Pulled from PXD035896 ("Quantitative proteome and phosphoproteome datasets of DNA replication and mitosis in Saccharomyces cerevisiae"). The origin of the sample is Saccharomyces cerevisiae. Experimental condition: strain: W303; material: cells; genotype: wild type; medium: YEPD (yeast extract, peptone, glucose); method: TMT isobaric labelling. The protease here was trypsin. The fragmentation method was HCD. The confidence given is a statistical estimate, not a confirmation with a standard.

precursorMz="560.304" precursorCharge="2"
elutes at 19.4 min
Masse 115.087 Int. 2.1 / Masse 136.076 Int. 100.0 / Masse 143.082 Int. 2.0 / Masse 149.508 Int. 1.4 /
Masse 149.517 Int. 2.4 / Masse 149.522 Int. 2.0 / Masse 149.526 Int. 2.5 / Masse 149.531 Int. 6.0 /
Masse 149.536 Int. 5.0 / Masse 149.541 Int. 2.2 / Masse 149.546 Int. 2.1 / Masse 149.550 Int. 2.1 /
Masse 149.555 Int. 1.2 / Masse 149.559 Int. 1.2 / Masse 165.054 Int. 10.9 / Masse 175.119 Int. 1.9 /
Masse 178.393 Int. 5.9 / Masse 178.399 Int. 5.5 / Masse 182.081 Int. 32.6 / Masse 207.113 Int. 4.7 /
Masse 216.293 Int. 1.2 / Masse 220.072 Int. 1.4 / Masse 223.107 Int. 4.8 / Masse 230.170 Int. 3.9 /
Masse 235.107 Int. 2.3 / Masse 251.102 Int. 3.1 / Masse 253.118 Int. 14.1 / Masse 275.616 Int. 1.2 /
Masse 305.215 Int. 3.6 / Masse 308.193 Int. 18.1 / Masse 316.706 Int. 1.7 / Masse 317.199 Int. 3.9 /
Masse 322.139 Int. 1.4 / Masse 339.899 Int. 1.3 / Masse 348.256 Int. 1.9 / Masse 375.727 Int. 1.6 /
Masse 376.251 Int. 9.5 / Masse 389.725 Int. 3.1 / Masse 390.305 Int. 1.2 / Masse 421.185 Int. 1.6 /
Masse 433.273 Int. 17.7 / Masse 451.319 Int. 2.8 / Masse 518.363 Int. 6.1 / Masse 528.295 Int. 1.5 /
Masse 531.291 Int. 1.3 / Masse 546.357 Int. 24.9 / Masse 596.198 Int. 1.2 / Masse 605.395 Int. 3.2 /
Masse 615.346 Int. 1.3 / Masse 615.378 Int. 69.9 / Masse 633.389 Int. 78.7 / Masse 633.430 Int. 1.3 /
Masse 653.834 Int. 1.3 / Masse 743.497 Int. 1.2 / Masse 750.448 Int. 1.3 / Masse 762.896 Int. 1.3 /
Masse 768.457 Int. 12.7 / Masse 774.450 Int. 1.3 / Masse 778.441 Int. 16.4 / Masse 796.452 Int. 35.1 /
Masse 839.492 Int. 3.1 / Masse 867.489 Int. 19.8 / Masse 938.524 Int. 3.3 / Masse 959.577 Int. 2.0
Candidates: {"(+304.21)-AGISYAAY": 0.99}
Modifications: a TMTpro tag on the N-terminus
Molecular formula: C46[13C]7H79N9[15N]2O15
Monoisotopic mass: 1118.5933 Da
Explained intensity: 80%
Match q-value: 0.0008
From protein: ATP synthase subunit epsilon, mitochondrial (ATP15, P21306)
Observed mass: 1118.593 Da
Termini: one end was not made by the enzyme
Stretches of unproven order: none
Assignments:
m/z 136.08: imm(Y)
m/z 633.39: b4
m/z 615.38: b4-H2O
m/z 796.45: b5
m/z 182.08: y1
m/z 546.36: b3
m/z 867.49: b6
m/z 433.27: b2
m/z 778.44: b5-H2O
m/z 253.12: y2
m/z 768.46: a5
m/z 376.25: b1
m/z 518.36: a3
m/z 223.11: int SY-CO
m/z 305.22: tag ion
m/z 938.52: b7
m/z 605.40: a4
m/z 251.10: int SY
m/z 839.49: a6
m/z 235.11: y2-H2O
m/z 115.09: int AA-CO
m/z 143.08: int AA
m/z 348.26: a1
m/z 322.14: int SYA